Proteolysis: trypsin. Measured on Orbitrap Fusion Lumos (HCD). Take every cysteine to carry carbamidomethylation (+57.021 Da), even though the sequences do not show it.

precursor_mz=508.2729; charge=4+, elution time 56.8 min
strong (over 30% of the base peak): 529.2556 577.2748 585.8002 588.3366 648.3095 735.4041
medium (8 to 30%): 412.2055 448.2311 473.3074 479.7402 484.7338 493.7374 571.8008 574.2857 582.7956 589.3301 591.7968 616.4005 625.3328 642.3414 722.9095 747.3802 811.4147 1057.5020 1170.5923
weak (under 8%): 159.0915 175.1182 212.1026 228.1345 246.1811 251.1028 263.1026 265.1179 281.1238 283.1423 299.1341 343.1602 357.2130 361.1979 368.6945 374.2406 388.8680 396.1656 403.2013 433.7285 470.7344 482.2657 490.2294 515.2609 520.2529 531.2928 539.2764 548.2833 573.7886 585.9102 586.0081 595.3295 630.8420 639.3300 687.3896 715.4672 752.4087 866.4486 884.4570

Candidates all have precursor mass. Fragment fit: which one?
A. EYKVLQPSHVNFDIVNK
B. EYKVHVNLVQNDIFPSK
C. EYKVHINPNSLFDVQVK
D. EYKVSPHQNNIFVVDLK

Choice C, EYKVHINPNSLFDVQVK. Matched b and y ion counts: 3 for A, 0 for B, 8 for C and 2 for D.

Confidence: 99%
Peak labels:
246.1811 y2
265.1179 a2
281.1238 PNS-H2O internal
299.1341 PNS internal
343.1602 DVQ internal
357.2130 y3-NH3
374.2406 y3
403.2013 b3-H2O
433.7285 b7-H2O++
473.3074 y4
490.2294 FDVQ internal
539.2764 b9-H2O++
548.2833 b9++
582.7956 b10-H2O++
588.3366 y5
591.7968 b10++
639.3300 b5-H2O
735.4041 y6
752.4087 b6-H2O
866.4486 b7-H2O
884.4570 b7